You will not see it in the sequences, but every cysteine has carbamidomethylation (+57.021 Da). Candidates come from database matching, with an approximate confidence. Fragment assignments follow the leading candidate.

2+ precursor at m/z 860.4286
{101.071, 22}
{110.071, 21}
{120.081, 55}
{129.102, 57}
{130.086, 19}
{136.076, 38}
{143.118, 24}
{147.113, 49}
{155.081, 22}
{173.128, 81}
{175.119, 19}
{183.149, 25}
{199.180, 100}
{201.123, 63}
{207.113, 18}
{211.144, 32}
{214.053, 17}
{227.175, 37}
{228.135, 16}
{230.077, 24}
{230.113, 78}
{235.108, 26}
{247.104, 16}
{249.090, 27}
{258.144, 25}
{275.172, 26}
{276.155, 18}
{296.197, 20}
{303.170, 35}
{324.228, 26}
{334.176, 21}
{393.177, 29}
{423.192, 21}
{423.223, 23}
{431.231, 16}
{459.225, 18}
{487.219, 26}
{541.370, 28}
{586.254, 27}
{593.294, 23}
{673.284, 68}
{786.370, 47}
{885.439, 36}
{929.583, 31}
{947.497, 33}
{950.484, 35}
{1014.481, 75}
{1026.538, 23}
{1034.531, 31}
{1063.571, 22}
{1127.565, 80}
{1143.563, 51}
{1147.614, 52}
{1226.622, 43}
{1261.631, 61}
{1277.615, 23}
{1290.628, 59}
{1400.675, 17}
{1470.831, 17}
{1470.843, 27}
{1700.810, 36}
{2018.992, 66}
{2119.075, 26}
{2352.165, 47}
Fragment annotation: no ion series assigned
Peptide: no confident match
Measured neutral mass: 1718.843 Da

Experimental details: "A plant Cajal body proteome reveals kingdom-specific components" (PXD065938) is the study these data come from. Sample species: Nicotiana benthamiana. Sample conditions: material: leaf nuclear fractions and isolated Cajal bodies; extract: fluorescence-activated sorted nuclei and particles, crosslink reversed; method: label-free, Orbitrap Exploris 480, top20 HCD; pooled peak list. Digestion protease: trypsin. Multiply charged fragments may be listed at their singly charged m/z, since the data were charge-deconvoluted.